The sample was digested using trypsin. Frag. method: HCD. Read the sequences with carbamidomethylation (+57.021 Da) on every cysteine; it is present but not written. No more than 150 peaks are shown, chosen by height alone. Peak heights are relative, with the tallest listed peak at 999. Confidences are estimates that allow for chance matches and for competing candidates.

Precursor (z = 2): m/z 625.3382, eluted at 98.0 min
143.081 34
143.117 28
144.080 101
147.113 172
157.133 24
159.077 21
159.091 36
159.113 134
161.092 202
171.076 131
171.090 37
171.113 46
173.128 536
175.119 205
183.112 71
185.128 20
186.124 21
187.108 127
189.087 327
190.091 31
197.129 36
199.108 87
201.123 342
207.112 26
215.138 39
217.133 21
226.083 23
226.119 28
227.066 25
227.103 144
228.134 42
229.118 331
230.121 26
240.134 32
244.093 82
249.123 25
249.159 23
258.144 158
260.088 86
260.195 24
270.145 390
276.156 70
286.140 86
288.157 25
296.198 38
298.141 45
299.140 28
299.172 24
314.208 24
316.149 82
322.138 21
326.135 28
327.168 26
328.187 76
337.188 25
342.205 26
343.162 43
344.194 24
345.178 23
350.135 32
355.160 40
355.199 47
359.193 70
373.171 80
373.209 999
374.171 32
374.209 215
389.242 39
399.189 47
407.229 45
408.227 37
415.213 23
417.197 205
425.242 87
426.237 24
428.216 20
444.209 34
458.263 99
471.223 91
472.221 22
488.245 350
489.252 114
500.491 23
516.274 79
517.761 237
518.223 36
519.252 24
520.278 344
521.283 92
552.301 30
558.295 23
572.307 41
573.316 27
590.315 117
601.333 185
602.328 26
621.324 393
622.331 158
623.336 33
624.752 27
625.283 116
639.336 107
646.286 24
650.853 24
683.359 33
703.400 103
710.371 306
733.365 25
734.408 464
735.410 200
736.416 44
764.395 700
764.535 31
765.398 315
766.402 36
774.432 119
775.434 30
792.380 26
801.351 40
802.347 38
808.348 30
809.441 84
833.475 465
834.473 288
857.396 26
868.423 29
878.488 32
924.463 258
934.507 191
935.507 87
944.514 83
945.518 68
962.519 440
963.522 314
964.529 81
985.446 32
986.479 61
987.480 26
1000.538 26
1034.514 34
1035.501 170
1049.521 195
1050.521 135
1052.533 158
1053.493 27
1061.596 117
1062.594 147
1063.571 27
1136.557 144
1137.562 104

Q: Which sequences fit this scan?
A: TSVEVITFPEK [0.99]

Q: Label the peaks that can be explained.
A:
y1	147.11
a2	161.09
b2-H2O	171.08
b2	189.09
b2 M+1	190.09
y2-H2O	258.14
b3-H2O	270.15
y2	276.16
b3	288.16
int(VIT-H2O)	296.20
int(SVE-H2O)	298.14
int(VIT)	314.21
int(SVE)	316.15
int(VEV)	328.19
int(EVI)	342.21
y3-H2O	355.20
y6-NH3^2+	359.19
y3	373.21
int(FPE)	374.17
y3 M+1	374.21
b4-H2O	399.19
b4	417.20
y4	520.28
y4 M+1	521.28
y5	621.32
y5 M+1	622.33
y5 M+2	623.34
y6	734.41
y6 M+1	735.41
y6 M+2	736.42
y7	833.48
y7 M+1	834.47
y8-H2O	944.51
y8-H2O M+1	945.52
y8	962.52
y8 M+1	963.52
y8 M+2	964.53
y9	1061.60
y9 M+1	1062.59

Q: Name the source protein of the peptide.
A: Putative glycosyltransferase (Bd1868, Q6MLY5, Bdellovibrio bacteriovorus), residues 53 to 63.

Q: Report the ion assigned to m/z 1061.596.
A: The annotation at m/z 1061.596 is y9, which stands for the last 9 residues (VEVITFPEK), charge 1+.

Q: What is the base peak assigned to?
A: It is y3 at m/z 373.209: the last 3 residues (PEK), charge 1+.